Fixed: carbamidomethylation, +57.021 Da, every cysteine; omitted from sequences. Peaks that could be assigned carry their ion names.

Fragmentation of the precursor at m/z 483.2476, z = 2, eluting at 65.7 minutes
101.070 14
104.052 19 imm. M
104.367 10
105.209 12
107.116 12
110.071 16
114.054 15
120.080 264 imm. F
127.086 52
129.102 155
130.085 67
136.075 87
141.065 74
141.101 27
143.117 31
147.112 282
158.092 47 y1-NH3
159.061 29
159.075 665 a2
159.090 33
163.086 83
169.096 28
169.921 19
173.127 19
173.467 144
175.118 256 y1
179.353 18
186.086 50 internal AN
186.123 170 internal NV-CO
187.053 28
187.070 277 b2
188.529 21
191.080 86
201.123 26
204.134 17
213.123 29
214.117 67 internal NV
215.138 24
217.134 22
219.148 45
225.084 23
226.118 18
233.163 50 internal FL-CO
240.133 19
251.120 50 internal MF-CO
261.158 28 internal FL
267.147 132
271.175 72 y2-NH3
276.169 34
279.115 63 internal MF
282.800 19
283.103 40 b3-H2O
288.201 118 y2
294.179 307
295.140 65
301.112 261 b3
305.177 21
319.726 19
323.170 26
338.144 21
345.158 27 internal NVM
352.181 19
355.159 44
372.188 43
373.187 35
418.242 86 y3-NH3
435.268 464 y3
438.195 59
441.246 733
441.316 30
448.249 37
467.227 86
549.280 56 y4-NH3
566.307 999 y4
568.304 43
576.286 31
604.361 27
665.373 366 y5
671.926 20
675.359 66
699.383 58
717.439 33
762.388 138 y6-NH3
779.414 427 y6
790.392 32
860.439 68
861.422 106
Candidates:
* DANVMFLR | 0.99
Modified residues: none
Matched intensity: 57%
Bond coverage: 6 of 7
From protein: Collagen alpha-6(VI) chain-like protein (ROHU_035255, A0A498LQS3)
Residues: 143-150
Protein's organism: Labeo rohita
Order not fixed by the main ion series: D1-A2

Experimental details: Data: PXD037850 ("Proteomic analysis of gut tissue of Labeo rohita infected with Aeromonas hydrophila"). The sample analysed here came from Labeo rohita. Sample conditions: material: intestine tissue; treatment: vehicle (PBS injection); time: 48 hours post infection. Proteolysis was carried out with trypsin. Instrument: Orbitrap Fusion; fragmentation: HCD.